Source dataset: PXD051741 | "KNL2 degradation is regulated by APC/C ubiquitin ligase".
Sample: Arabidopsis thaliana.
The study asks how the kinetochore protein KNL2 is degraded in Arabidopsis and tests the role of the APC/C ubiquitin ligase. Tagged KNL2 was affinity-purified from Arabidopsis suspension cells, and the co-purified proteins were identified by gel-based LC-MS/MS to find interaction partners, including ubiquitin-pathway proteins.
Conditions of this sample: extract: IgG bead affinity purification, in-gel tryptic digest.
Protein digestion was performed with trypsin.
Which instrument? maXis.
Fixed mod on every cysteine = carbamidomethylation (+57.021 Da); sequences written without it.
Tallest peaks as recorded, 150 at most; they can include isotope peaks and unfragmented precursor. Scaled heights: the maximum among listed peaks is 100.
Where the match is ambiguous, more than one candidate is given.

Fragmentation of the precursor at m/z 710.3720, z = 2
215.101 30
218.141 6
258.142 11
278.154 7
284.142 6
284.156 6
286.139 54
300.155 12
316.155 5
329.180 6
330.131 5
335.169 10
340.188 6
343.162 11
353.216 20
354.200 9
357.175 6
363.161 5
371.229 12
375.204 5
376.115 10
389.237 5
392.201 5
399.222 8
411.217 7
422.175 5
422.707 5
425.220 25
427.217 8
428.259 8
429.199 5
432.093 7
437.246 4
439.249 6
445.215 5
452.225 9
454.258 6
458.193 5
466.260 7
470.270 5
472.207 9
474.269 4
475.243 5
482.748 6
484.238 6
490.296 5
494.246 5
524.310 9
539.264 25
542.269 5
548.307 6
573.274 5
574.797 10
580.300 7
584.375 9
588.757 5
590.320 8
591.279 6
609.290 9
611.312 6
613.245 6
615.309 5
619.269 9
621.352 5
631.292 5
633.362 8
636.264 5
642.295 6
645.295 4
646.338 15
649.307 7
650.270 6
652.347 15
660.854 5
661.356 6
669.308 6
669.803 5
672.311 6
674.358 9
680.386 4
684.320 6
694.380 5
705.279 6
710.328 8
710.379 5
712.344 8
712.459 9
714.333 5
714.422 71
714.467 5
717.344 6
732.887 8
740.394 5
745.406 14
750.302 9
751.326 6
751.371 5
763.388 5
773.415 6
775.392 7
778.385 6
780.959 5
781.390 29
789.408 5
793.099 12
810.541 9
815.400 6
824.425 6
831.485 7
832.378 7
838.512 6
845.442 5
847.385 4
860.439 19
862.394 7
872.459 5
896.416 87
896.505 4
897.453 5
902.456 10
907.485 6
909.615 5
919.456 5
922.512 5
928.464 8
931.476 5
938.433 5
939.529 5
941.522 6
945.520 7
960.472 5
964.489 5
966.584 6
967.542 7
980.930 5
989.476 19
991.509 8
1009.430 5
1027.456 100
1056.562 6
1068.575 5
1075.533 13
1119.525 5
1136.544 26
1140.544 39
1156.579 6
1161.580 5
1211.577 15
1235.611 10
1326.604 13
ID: AIVFEDVADALEK [fairly confident, 90%]
Molecular formula: C64H102N14O22; Intensity explained: 10%; Cleavages seen: 9 of 12; Measured neutral mass: 1418.729 Da; Order not fixed by the main ion series: A1-I2, L11-K13
Annotation: 389.24 = y3; 646.34 = y6; 745.41 = y7; 860.44 = y8; 989.48 = y9; 1136.54 = y10; 1235.61 = y11; 845.44 = b8; 960.47 = b9; 258.14 = y2-H2O; 371.23 = y3-H2O; 1119.53 = y10-NH3